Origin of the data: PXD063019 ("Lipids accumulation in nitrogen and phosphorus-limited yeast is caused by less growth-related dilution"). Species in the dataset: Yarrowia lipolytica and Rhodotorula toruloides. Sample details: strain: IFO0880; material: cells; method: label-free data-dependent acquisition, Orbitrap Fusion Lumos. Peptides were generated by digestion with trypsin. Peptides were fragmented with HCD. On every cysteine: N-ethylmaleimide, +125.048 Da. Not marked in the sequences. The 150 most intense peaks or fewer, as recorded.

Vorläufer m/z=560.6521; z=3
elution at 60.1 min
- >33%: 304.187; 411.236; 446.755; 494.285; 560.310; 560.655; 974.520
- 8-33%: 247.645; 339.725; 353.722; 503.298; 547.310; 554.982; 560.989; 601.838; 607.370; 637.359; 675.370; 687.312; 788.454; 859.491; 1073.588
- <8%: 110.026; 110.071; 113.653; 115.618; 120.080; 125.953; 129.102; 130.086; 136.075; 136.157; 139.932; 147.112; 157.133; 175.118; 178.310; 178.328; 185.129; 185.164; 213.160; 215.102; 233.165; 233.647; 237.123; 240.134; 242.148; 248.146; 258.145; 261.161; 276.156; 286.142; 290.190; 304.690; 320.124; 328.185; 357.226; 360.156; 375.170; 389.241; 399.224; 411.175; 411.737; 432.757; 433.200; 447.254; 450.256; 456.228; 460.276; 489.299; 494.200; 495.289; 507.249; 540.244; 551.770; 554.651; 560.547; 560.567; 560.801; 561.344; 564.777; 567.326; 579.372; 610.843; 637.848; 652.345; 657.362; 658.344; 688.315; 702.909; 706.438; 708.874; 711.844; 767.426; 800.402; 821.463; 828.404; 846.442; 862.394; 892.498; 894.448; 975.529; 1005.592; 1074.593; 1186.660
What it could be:
#1 RVTHIVDALQSALEK, near certain
Modified residues: none | Molecular formula: C73H126N22O23 | Calculated mass: 1678.9366 Da | Precursor error: -1.3 ppm | Explained intensity: 79% | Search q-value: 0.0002
Peak assignments:
110.071: Imm-H
120.080: b2-NH3++
129.102: y1-H2O
130.086: y1-NH3
147.112: y1
157.133: internal-AL-CO
185.129: internal-AL
185.164: internal-IV-CO
213.160: internal-IV
215.102: internal-VD
242.148: internal-LQ
247.645: b4++
248.146: b4++ isotope
258.145: y2-H2O
276.156: y2
286.142: internal-VDA
304.187: b5++
304.690: b5++ isotope
328.185: internal-IVD
353.722: b6++
357.226: b3
389.241: y3
399.224: internal-IVDA
411.236: b7++
411.737: b7++ isotope
446.755: b8++
447.254: b8++ isotope
460.276: y4
494.285: b4
495.289: b4 isotope
503.298: b9++
547.310: y5
554.651: precursor-H2O+++
554.982: precursor-NH3+++
560.655: precursor+++
560.989: precursor+++ isotope
567.326: b10++
579.372: a5
601.838: b11-H2O++
607.370: b5
610.843: b11++
637.359: b12-H2O++
637.848: b12-NH3++
657.362: y6-H2O
658.344: y6-NH3
675.370: y6
702.909: b13++
706.438: b6
767.426: b14++
788.454: y7
821.463: b7
859.491: y8
892.498: b8
974.520: y9
975.529: y9 isotope
1005.592: b9
1073.588: y10
1074.593: y10 isotope